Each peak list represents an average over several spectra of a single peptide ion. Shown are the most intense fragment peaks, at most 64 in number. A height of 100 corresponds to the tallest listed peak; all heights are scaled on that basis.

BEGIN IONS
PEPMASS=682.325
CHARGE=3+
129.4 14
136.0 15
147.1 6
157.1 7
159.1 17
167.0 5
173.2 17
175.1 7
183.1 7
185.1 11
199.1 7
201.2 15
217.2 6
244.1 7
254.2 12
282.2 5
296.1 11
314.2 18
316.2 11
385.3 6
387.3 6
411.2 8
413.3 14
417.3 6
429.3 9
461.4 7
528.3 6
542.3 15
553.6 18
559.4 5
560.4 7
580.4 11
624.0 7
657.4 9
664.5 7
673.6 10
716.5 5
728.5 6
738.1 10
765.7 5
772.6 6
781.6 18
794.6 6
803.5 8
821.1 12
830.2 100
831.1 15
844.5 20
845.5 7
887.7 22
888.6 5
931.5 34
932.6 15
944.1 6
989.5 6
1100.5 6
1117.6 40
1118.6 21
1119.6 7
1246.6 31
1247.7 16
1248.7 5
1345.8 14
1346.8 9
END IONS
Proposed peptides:
- ASIDPSEVEWSYTYNRK (prob. 0.99)
Calculated mass: 2043.9538 Da | Matched intensity: 58% | Residues whose order the peaks leave open: A1-S2, Y12-T13, N15-R16
Labelled peaks:
immonium Y: 136.0
y1: 147.1
b3-H2O: 254.2
b4: 387.3
y3: 417.3
y13(3+): 553.6
y8(2+): 559.4
y4: 580.4
y10(2+): 673.6
y11(2+): 738.1
y12-H2O(2+): 772.6
y12(2+): 781.6
y13-H2O(2+): 821.1
y13(2+): 830.2
y6: 844.5
y6+i: 845.5
y14(2+): 887.7
y7: 931.5
y7+i: 932.6
y15(2+): 944.1
y8: 1117.6
y8+i: 1118.6
y9: 1246.6
y9+i: 1247.7
y10: 1345.8
y10+i: 1346.8

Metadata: Origin (species): Zea mays. The fragmentation method was HCD. MS2 resolution: low (0.5 m/z tolerance).